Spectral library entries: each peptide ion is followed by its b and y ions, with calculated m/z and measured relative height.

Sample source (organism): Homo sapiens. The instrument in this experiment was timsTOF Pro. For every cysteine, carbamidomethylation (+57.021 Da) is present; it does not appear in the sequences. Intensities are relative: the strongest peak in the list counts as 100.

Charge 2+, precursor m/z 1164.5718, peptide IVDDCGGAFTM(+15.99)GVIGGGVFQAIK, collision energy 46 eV
{260.197, 54} (y2);
{328.187, 54} (b3);
{331.234, 22} (y3);
{443.214, 48} (b4);
{459.293, 43} (y4);
{603.244, 36} (b5);
{606.361, 46} (y5);
{660.266, 31} (b6);
{705.429, 22} (y6);
{717.287, 41} (b7);
{762.451, 27} (y7);
{788.324, 73} (b8);
{819.472, 53} (y8);
{876.494, 70} (y9);
{935.393, 54} (b9);
{989.578, 100} (y10);
{1036.440, 48} (b10);
{1088.646, 19} (y11);
{1145.668, 38} (y12);
{1240.497, 31} (b12);
{1339.566, 35} (b13);
{1393.751, 21} (y14);
{1452.650, 41} (b14);
{1509.671, 35} (b15);
{1566.693, 20} (b16);
{1668.878, 9} (y17)

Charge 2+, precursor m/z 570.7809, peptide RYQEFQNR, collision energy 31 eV
{289.162, 59} (y2);
{320.172, 43} (b2);
{417.220, 40} (y3);
{448.230, 84} (b3);
{564.289, 37} (y4);
{577.273, 100} (b4);
{693.331, 65} (y5);
{724.341, 69} (b5);
{821.390, 86} (y6);
{852.400, 57} (b6);
{966.443, 29} (b7);
{984.453, 70} (y7)

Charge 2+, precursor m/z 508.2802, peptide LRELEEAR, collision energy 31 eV
{246.156, 35} (y2);
{270.192, 19} (b2);
{375.199, 10} (y3);
{399.235, 28} (b3);
{504.241, 20} (y4);
{512.319, 35} (b4);
{641.362, 43} (b5);
{746.368, 100} (y6);
{770.404, 35} (b6);
{841.441, 19} (b7)

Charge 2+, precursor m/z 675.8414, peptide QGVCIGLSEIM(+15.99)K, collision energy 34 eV
{285.156, 36} (b3);
{294.148, 35} (y2);
{407.232, 27} (y3);
{445.186, 14} (b4);
{536.275, 47} (y4);
{558.270, 24} (b5);
{615.292, 26} (b6);
{623.307, 45} (y5);
{728.376, 7} (b7);
{736.391, 23} (y6);
{793.412, 100} (y7);
{815.408, 22} (b8);
{906.496, 18} (y8);
{1066.527, 32} (y9);
{1204.570, 22} (b11);
{1222.617, 29} (y11)

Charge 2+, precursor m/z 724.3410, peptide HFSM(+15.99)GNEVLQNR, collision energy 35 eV
{285.135, 94} (b2);
{289.162, 37} (y2);
{417.220, 72} (y3);
{530.305, 69} (y4);
{629.373, 91} (y5);
{690.266, 31} (b6);
{929.480, 12} (y8);
{1310.616, 100} (y11)

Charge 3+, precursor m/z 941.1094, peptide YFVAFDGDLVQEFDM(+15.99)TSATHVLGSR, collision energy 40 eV
{262.151, 29} (y2);
{311.139, 100} (b2);
{319.172, 10} (y3);
{410.207, 45} (b3);
{432.257, 18} (y4);
{464.254, 29} (y9²⁺);
{481.245, 23} (b4);
{514.778, 21} (y10²⁺);
{531.325, 16} (y5);
{588.296, 16} (y11²⁺);
{628.313, 34} (b5);
{668.384, 28} (y6);
{719.343, 22} (y13²⁺);
{743.340, 8} (b6);
{769.432, 15} (y7);
{783.865, 25} (y14²⁺);
{800.361, 18} (b7);
{840.469, 17} (y8);
{847.894, 33} (y15²⁺);
{897.428, 53} (y16²⁺);
{915.388, 4} (b8);
{927.501, 16} (y9);
{953.970, 18} (y17²⁺);
{1011.483, 19} (y18²⁺);
{1028.472, 14} (b9);
{1028.548, 8} (y10);
{1039.994, 27} (y19²⁺);
{1097.508, 13} (y20²⁺);
{1127.541, 19} (b10);
{1146.002, 5} (b20²⁺);
{1171.042, 17} (y21²⁺);
{1175.584, 11} (y11);
{1206.560, 30} (y22²⁺);
{1256.095, 14} (y23²⁺);
{1290.611, 10} (y12);
{1437.679, 17} (y13)

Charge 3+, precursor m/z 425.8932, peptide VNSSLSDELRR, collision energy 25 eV
{222.656, 23} (y3²⁺);
{287.177, 43} (y4²⁺);
{331.220, 26} (y2);
{388.206, 100} (y6²⁺);
{444.304, 18} (y3);
{444.749, 24} (y7²⁺);
{488.265, 90} (y8²⁺);
{531.781, 57} (y9²⁺);
{573.347, 23} (y4);
{588.802, 98} (y10²⁺);
{688.374, 10} (y5);
{775.406, 38} (y6);
{975.522, 20} (y8)

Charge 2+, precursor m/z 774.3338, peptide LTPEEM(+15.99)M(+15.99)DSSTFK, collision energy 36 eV
{294.181, 71} (y2);
{395.229, 62} (y3);
{441.234, 34} (b4);
{482.261, 29} (y4);
{569.293, 56} (y5);
{570.277, 29} (b5);
{684.320, 100} (y6);
{717.312, 41} (b6);
{831.355, 37} (y7);
{978.391, 48} (y8);
{979.375, 67} (b8);
{1107.433, 16} (y9);
{1236.476, 37} (y10);
{1333.529, 27} (y11)

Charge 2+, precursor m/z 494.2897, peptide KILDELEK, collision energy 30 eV
{242.186, 14} (b2);
{276.155, 15} (y2);
{355.270, 15} (b3);
{389.239, 34} (y3);
{470.297, 63} (b4);
{518.282, 19} (y4);
{599.340, 9} (b5);
{633.309, 41} (y5);
{712.424, 40} (b6);
{746.393, 100} (y6);
{841.467, 15} (b7);
{859.477, 39} (y7)

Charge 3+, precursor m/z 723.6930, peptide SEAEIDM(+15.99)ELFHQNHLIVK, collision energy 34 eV
{217.082, 100} (b2);
{246.181, 55} (y2);
{288.119, 20} (b3);
{359.265, 45} (y3);
{417.162, 58} (b4);
{472.349, 30} (y4);
{494.788, 44} (y8²⁺);
{530.246, 25} (b5);
{568.322, 29} (y9²⁺);
{609.408, 21} (y5);
{624.864, 60} (y10²⁺);
{645.273, 43} (b6);
{689.385, 38} (y11²⁺);
{723.451, 27} (y6);
{762.903, 45} (y12²⁺);
{820.417, 94} (y13²⁺);
{851.510, 42} (y7);
{876.959, 44} (y14²⁺);
{905.907, 32} (b15²⁺);
{921.351, 21} (b8);
{941.480, 18} (y15²⁺);
{976.999, 80} (y16²⁺);
{988.569, 40} (y8);
{1135.637, 24} (y9);
{1248.721, 18} (y10);
{1377.764, 17} (y11)

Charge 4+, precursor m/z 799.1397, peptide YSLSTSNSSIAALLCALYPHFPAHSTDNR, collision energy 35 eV
{289.162, 68} (y2);
{364.187, 51} (b3);
{591.276, 100} (y10²⁺);
{592.269, 53} (y5);
{639.802, 72} (y11²⁺);
{721.334, 72} (y12²⁺);
{729.327, 49} (y6);
{813.395, 68} (y14²⁺);
{893.410, 62} (y15²⁺);
{897.417, 28} (y8);
{927.405, 43} (b9);
{949.952, 46} (y16²⁺);
{1006.494, 50} (y17²⁺);
{1040.490, 66} (b10);
{1042.013, 56} (y18²⁺);
{1077.531, 49} (y19²⁺);
{1221.105, 74} (y22²⁺);
{1278.127, 54} (y23²⁺);
{1278.597, 40} (y11)